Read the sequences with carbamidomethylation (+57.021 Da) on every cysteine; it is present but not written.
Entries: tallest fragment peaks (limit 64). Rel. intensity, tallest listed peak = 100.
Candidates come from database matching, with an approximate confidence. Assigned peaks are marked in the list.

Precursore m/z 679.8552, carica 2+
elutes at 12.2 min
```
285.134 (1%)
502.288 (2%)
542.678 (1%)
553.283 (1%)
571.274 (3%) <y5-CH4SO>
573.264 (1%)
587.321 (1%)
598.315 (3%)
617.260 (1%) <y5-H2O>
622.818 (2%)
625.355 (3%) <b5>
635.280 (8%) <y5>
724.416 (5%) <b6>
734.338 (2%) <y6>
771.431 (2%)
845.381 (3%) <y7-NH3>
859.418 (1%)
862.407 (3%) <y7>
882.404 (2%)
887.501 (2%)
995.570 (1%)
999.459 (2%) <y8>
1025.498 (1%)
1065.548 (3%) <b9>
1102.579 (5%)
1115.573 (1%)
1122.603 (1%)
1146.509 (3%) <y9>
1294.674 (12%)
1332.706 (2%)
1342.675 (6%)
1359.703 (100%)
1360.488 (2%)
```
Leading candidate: VIFHQVPEDM(+15.99)K, 0.90
Mods: oxidation on M10
Formula: C61H95N15O18S
Precursor mass error: +19.0 ppm
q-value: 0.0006

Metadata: The sample derives from Phytophthora nicotianae. Sample conditions: material: zoospore flagella membrane fraction; time: zoospore stage; medium: V8 liquid medium, then 2% water agar for 7 days, zoospores released in water; extract: membrane-enriched (Mem-PER), SDS-PAGE gel band in-gel tryptic digest. Proteolysis: trypsin. The data come from timsTOF Pro.